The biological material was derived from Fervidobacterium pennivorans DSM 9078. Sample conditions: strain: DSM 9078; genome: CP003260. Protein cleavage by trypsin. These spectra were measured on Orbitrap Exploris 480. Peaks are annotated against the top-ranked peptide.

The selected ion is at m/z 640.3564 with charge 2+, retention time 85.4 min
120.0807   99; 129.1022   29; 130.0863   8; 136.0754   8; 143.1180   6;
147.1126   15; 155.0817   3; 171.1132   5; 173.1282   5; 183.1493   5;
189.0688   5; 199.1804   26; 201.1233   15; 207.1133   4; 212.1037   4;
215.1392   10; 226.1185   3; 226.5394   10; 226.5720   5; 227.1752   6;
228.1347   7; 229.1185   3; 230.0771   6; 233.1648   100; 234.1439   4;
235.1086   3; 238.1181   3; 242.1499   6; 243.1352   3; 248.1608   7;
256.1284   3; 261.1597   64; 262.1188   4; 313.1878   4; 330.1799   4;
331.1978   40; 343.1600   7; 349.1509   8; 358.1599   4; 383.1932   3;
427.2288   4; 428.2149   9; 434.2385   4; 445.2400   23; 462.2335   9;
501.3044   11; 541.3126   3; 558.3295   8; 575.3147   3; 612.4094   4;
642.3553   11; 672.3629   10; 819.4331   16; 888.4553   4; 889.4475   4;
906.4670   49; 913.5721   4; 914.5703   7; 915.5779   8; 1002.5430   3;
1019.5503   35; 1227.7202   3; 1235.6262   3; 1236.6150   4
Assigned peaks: {"147.1126": "y1", "234.1439": "y2", "331.1978": "y3", "445.2400": "y4", "558.3295": "y5", "672.3629": "y6", "819.4331": "y7", "906.4670": "y8", "1019.5503": "y9", "261.1597": "b2", "129.1022": "y1-H2O", "130.0863": "y1-NH3", "313.1878": "y3-H2O", "427.2288": "y4-H2O", "428.2149": "y4-NH3", "888.4553": "y8-H2O", "889.4475": "y8-NH3", "233.1648": "a2", "173.1282": "IS-CO internal", "199.1804": "LI-CO internal", "201.1233": "IS internal", "207.1133": "SF-CO internal", "212.1037": "NP internal", "227.1752": "LI internal", "228.1347": "NI internal", "235.1086": "SF internal", "262.1188": "FN internal", "349.1509": "SFN internal", "462.2335": "ISFN internal", "120.0807": "immonium F"}
Possible sequences:
#1 FLISFNINPSK (firm)
Monoisotopic mass: 1278.6972 Da | Mass error: +0.8 ppm | Matched intensity: 78% | Observed mass: 1278.698 Da | Order not shown by the fragments: F1-L2